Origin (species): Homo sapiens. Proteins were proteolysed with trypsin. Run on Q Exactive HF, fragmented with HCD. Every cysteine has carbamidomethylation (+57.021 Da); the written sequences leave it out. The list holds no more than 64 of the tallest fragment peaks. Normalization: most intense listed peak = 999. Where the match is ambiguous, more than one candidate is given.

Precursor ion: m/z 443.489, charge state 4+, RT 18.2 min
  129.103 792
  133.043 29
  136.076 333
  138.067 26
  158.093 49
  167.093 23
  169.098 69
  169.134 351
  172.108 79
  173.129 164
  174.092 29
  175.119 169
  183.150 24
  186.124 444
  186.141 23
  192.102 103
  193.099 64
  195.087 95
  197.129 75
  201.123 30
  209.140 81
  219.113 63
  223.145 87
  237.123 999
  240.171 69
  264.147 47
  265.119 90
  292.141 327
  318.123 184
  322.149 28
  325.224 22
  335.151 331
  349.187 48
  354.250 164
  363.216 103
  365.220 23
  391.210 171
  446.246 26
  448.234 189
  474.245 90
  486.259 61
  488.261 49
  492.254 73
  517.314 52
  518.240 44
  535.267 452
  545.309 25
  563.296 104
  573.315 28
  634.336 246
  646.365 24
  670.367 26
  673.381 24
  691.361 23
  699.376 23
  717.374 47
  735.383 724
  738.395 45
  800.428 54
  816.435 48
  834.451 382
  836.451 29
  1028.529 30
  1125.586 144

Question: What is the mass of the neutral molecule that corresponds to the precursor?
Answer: (m/z − 1.00728) × 4 = 1769.927 Da.

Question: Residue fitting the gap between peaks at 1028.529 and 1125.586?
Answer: Spacing 97.057 -> proline (P), residue mass 97.053.

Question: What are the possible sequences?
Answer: TYGKPVPGHVTVSICR, 99%

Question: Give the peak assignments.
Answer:
mz,ion
133.04,imm C(cam)
136.08,imm Y
158.09,y1-NH3
167.09,internal GH-CO
169.13,internal PV-CO
173.13,internal VT-CO
175.12,y1
186.12,internal GK
195.09,internal GH
197.13,internal PV
201.12,internal VT
237.12,a2
265.12,b2
292.14,internal PGH
318.12,y2-NH3
325.22,internal KPV
335.15,y2
349.19,internal YGK
391.21,internal VPGH
448.23,y3
486.26,y8 2+
488.26,internal PVPGH
492.25,internal PGHVT
518.24,y4-NH3
535.27,y4
563.30,y10 2+
634.34,y5
717.37,y6-H2O
735.38,y6
800.43,b8
816.44,y7-H2O
834.45,y7
1028.53,y9
1125.59,y10

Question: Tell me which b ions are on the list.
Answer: b2 and b8.

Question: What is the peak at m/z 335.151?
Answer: The identity of the m/z 335.151 peak is y2: the last 2 residues (CR), charge 1+.